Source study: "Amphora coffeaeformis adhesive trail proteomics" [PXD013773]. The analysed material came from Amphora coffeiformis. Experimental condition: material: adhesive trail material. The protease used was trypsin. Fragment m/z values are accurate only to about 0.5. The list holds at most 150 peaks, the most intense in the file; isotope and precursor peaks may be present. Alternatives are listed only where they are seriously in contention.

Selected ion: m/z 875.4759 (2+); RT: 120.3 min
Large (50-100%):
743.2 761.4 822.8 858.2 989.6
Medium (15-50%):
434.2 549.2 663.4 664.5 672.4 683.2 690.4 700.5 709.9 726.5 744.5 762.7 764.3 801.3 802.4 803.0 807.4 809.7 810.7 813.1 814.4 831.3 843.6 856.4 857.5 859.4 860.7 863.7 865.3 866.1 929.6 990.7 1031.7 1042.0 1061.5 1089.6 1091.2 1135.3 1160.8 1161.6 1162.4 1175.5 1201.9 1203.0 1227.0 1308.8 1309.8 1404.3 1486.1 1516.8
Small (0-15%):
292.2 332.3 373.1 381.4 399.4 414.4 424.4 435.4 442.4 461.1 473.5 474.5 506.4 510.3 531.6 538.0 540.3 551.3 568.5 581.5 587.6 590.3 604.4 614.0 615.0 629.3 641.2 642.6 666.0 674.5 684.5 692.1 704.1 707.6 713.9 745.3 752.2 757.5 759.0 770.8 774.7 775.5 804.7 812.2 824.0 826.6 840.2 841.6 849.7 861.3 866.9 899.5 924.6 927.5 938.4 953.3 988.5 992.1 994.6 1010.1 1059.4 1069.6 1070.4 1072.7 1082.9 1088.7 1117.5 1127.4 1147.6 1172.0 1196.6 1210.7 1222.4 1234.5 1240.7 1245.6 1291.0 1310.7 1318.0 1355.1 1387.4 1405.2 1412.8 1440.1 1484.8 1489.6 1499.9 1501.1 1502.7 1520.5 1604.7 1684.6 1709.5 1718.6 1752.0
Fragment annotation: 414.4 is a5; 424.4 is b5-H2O; 434.2 is y4; 435.4 is y4 iso1; 442.4 is b5; 549.2 is y5; 581.5 is y11²⁺; 663.4 is y6; 672.4 is b7-H2O; 690.4 is b7; 761.4 is b8; 762.7 is y7; 840.2 is y16²⁺; 856.4 is b9-H2O; 857.5 is b9-H2O iso1; 988.5 is b10; 989.6 is y9; 990.7 is y9 iso1; 1069.6 is b11-H2O; 1161.6 is y11; 1308.8 is y12; 1484.8 is b15-H2O; 1502.7 is b15
Sequence: AGSLLFTAINVNDSVTK (0.99)
PTMs: none | Molecular formula: C77H128N20O26 | Theoretical neutral mass: 1748.9309 Da | Mass error: +3.6 ppm | Intensity explained: 23% | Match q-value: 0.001